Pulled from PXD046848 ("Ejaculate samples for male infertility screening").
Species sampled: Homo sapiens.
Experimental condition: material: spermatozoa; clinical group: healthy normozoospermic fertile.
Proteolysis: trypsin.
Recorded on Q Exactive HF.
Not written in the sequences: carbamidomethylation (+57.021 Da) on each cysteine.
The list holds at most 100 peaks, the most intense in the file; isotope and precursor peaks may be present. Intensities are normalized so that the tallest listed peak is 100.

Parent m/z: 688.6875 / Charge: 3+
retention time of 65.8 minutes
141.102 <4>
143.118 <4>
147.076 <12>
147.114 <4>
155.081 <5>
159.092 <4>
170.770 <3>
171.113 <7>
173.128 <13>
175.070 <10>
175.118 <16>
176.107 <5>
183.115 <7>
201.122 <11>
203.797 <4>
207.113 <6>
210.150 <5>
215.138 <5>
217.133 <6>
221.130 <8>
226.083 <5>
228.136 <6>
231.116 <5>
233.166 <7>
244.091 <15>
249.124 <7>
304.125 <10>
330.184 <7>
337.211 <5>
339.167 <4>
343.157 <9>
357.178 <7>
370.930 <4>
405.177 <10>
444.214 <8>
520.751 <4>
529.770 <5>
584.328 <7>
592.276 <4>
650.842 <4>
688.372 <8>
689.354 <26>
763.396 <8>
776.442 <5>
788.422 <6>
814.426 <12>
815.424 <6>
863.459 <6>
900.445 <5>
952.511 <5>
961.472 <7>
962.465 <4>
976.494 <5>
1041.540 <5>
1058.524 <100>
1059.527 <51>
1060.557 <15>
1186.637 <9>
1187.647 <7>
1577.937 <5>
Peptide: SSFTVQDLKPFTEYVFR
P(correct): 0.99
Also possible: none close
Molecular formula: C97H142N22O28
Monoisotopic mass: 2063.0364 Da
Precursor mass error: +2.1 ppm
Explained intensity: 60%
Bonds covered: 8 of 16
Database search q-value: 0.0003
From protein: Interleukin-6 receptor subunit beta (IL6ST, P40189)
Protein positions: 282-298
Protein's organism: Homo sapiens
Observed mass: 2063.041 Da
Residues the ladder does not order: F3-L8, Y14-F16
Matched peaks:
a_2	147.076
int. TV-28	173.128
b_2	175.070
y_1	175.118
int. TV	201.122
int. QD	244.091
int. FT	249.124
b_3-18	304.125
int. VQD	343.157
y_5(2+)	357.178
b_4-18	405.177
y_8-18(2+)	520.751
y_8(2+)	529.770
y_4	584.328
y_12-17(2+)	763.396
y_6	814.426
y_6 iso1	815.424
y_14-17(2+)	863.459
y_7	961.472
y_8	1058.524
y_8 iso1	1059.527
y_9	1186.637
y_9 iso1	1187.647